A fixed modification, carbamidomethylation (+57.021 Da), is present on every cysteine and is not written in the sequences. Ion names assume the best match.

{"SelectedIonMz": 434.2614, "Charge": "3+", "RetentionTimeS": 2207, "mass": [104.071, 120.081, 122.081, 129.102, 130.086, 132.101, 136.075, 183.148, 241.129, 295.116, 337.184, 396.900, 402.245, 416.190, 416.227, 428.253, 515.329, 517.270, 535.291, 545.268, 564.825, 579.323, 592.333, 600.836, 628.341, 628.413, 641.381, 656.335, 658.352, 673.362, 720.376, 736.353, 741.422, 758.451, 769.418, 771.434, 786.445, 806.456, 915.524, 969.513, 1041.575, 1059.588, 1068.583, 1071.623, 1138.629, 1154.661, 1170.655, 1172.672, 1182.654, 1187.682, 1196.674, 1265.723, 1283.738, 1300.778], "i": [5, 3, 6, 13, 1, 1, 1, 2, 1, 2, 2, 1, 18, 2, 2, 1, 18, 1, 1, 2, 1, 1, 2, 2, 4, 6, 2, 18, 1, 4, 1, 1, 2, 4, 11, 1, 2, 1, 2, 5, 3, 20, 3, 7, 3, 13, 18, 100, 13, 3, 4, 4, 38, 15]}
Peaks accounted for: 132.10 y1, 402.25 y3, 515.33 y4, 628.41 y5, 915.52 y8, 1071.62 y9, 1172.67 y10, 673.36 b6, 337.18 b6^2+, 786.45 b7, 1154.66 y10-18, 656.34 b6-17, 769.42 b7-17, 758.45 a7, 428.25 parent-18^3+, 416.23 TRTG internal
Possible peptides:
1. KTRTGELINRL (0.99)
Modifications: none
Mass error: +0.1 ppm
Share of listed intensity explained: 52%
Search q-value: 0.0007
Protein match: ATP-binding cassette sub-family B member 10, mitochondrial (ABCB10, Q9NRK6)
Protein positions: 265-275
Stretches of unproven order: T4-E6, N9-R10

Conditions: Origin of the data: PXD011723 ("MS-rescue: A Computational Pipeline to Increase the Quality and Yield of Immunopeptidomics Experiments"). The sample was taken from Homo sapiens. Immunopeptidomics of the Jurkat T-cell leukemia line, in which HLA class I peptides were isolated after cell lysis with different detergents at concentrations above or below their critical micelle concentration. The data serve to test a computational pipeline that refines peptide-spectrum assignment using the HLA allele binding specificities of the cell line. Measurement was carried out with no protease digestion. MS used: Orbitrap Fusion Lumos.